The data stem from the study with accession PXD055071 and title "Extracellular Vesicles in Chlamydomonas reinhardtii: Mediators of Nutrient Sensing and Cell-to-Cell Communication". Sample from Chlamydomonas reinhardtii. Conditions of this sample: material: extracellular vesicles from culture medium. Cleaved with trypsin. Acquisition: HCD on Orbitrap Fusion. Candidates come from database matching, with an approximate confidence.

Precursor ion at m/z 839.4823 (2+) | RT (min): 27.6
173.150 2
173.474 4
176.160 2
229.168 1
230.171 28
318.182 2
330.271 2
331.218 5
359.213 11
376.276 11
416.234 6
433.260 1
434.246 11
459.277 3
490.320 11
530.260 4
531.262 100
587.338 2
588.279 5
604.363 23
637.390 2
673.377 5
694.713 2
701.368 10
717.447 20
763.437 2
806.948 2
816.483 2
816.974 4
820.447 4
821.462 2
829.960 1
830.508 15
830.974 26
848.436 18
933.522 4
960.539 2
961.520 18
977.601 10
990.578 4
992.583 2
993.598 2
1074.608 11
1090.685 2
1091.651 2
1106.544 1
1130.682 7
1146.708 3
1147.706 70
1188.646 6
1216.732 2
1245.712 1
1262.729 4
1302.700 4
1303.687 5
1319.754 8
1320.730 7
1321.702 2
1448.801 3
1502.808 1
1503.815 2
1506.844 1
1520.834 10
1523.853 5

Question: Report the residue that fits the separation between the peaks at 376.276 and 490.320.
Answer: The step is 114.044; asparagine (N) has residue mass 114.043 and matches it.

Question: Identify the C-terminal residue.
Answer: It is lysine (K).

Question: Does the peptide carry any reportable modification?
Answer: Yes, as follows: a TMT 6/10/11-plex tag on the N-terminus, deamidation on N3 and a TMT 6/10/11-plex tag on K11.

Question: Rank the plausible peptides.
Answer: [+229.1629]-EGN[+0.9840]GLFIINNK[+229.1629]
Chance of being right: 0.99

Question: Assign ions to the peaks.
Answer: whole tag 230.17, internal GLF 318.18, a1 331.22, b1 359.21, y1 376.28, b2 416.23, y2 490.32, b3 531.26, y3-NH3 587.34, b4 588.28, y3 604.36, a5 673.38, b5 701.37, y4 717.45, a6 820.45, p-NH3++ 830.97, b6 848.44, a7 933.52, b7 961.52, y6 977.60, b8 1074.61, y7 1090.69, y8-NH3 1130.68, y8 1147.71, b9 1188.65, y9-NH3 1245.71, y9 1262.73, b10 1302.70, y10 1319.75

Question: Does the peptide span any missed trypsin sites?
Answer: Zero.

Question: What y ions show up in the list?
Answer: y1, y2, y3, y4, y6, y7, y8, y9 and y10.

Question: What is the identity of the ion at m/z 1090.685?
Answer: The peak at m/z 1090.685 is y7: the last 7 residues (LFIINNK), charge 1+.